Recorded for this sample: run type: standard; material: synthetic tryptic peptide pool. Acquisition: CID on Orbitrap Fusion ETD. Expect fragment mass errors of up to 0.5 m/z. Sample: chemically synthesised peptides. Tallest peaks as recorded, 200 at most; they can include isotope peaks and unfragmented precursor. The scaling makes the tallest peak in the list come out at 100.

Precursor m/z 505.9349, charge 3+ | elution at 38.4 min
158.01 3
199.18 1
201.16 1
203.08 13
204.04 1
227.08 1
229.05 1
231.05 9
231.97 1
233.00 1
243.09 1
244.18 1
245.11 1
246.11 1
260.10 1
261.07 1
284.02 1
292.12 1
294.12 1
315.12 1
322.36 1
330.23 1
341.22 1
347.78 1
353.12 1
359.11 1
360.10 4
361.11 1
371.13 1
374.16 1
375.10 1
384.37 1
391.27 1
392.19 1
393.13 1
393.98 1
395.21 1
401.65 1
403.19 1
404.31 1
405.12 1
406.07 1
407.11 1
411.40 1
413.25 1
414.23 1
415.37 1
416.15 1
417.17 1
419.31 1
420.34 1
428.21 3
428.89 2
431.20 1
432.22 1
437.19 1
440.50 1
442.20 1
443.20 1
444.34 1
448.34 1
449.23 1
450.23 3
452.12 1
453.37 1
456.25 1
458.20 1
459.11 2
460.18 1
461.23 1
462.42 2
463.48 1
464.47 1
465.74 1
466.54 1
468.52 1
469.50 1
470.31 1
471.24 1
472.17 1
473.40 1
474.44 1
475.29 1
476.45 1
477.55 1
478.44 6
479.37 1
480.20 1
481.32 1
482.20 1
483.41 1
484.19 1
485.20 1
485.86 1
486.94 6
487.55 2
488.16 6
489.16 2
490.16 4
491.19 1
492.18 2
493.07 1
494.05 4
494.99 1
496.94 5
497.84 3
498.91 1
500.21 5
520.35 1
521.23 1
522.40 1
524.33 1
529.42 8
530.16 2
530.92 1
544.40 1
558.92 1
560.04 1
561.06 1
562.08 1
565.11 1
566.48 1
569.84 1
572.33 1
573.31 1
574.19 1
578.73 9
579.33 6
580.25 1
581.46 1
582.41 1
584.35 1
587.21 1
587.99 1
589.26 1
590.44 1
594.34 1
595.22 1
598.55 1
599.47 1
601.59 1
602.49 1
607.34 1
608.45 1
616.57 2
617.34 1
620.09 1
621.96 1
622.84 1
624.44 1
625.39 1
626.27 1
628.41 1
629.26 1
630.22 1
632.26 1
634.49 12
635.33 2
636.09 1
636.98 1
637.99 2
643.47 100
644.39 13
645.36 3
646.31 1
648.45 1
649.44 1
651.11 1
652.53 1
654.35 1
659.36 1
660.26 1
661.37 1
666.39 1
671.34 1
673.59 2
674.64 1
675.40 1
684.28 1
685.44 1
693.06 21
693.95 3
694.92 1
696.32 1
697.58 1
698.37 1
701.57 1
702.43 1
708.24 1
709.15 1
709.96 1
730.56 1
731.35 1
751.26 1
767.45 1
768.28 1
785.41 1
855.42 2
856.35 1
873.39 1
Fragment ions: 203.08 -> a2; 231.05 -> b2; 360.10 -> b3; 361.11 -> b3 13C; 428.21 -> y7(2+); 500.21 -> parent-H2O(3+); 529.42 -> y9(2+); 578.73 -> y10(2+); 634.49 -> y11-H2O(2+); 643.47 -> y11(2+); 693.06 -> y12(2+); 855.42 -> y7; 856.35 -> y7 13C
Top hit: MVEVTTPVHDFLK, probability 99%
Elemental formula: C69H110N16O20S
Theoretical neutral mass: 1514.7803 Da
Precursor mass error: +1.7 ppm
Bonds covered: 5 of 12
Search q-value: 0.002
Specificity: one end was not made by the enzyme